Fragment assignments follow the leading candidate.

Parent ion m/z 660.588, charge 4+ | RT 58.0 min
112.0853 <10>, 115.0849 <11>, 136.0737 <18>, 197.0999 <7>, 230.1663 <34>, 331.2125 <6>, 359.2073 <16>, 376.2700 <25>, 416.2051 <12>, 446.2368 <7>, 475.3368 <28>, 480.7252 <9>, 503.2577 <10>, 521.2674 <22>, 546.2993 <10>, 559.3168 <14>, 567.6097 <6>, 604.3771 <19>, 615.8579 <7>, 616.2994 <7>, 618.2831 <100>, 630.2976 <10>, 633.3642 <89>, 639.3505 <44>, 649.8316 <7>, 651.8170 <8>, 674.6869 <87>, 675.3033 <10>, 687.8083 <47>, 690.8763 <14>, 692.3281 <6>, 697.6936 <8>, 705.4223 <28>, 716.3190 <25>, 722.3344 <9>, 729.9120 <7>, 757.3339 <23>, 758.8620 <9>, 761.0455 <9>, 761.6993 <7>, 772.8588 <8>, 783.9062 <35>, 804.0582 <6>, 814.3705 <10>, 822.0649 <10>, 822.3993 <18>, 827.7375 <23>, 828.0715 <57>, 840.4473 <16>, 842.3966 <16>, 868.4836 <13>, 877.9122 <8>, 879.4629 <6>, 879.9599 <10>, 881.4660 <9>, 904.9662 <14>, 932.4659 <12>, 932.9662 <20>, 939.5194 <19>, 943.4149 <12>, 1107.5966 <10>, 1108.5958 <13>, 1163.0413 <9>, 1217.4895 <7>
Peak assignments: 376.27 y1, 475.34 y2, 604.38 y3, 705.42 y4, 868.48 y5, 939.52 y6, 633.36 y9++, 690.88 y10++, 783.91 y12++, 840.45 y13++, 904.97 y14++, 674.69 y16+++, 761.05 y19+++, 359.21 b1, 446.24 b2, 503.26 b3, 618.28 b4, 675.30 b5, 416.21 b6++, 480.73 b7++, 630.30 b10++, 687.81 b11++, 716.32 b12++, 772.86 b13++, 567.61 b14+++, 722.33 b18+++, 814.37 b6-NH3, 943.41 b7-NH3, 842.40 b14-NH3++, 877.91 b15-NH3++, 331.21 a1, 112.09 imm(R-NH3), 136.07 imm(Y), 230.17 cleaved tag
Call: [+229.1629]-ESGN[+0.9840]GRELGEDGLRAYTEVK[+229.1629] (99%)
Elemental formula: C106[13C]8H185N29[15N]2O40; Bonds covered: 18 of 19; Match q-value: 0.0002; Protein match: Aldehyde dehydrogenase X, mitochondrial (Aldh1b1, Q9CZS1); Residues: 489-508; Neutral mass: 2638.323 Da; Order taken from the database: G9-E10

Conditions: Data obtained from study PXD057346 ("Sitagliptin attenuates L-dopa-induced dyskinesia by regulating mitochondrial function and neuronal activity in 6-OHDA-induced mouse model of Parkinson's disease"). This one is from Mus musculus. Conditions of this sample: run type: fraction series; material: striatum; mixed conditions: vehicle + L-dopa and sitagliptin + L-dopa; fraction: fraction 03. Proteins were cut into peptides with trypsin. Instrument used: Orbitrap Exploris 240. Fragmentation used: HCD.